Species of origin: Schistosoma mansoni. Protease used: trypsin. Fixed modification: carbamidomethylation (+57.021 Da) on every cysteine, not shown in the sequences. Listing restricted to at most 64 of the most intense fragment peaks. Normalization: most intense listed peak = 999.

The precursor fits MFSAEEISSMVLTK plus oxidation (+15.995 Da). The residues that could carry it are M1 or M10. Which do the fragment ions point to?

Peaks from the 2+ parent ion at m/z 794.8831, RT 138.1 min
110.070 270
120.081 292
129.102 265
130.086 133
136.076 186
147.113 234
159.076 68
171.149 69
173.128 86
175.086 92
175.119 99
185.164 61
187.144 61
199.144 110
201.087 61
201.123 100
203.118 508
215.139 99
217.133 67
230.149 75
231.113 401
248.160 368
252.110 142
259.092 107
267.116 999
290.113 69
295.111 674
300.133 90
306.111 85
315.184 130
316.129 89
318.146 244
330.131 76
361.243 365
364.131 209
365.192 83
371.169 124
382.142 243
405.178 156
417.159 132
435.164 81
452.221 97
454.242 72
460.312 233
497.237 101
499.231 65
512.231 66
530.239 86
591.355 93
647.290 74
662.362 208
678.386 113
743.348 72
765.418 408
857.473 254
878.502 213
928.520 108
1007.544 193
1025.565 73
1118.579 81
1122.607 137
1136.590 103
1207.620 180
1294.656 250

So it is M1: M[+15.9949]FSAEEISSMVLTK. The site that agrees with b2 at 295.111, y7 at 765.418 and y12 at 1294.656 is M1 and not M10.

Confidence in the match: 99%
Peak annotations: 147.113 (y1 +K), 248.160 (y2 +T), 361.243 (y3 +L), 460.312 (y4 +V), 591.355 (y5 +M), 678.386 (y6 +S), 765.418 (y7 +S), 878.502 (y8 +I), 1007.544 (y9 +E), 1136.590 (y10 +E), 1207.620 (y11 +A), 1294.656 (y12 +S), 295.111 (b2 +M[+15.9949]F), 382.142 (b3 +S), 129.102 (y1-18), 130.086 (y1-17), 230.149 (y2-18), 1118.579 (y10-18), 231.113 (b2-64), 318.146 (b3-64), 364.131 (b3-18), 435.164 (b4-18), 267.116 (a2), 159.076 (int. SA), 173.128 (int. IS-28), 187.144 (int. LT-28), 201.087 (int. AE), 201.123 (int. IS), 215.139 (int. LT), 259.092 (int. EE), 306.111 (int. SSM), 330.131 (int. AEE), 405.178 (int. SSMV), 417.159 (int. SAEE), 120.081 (immonium F)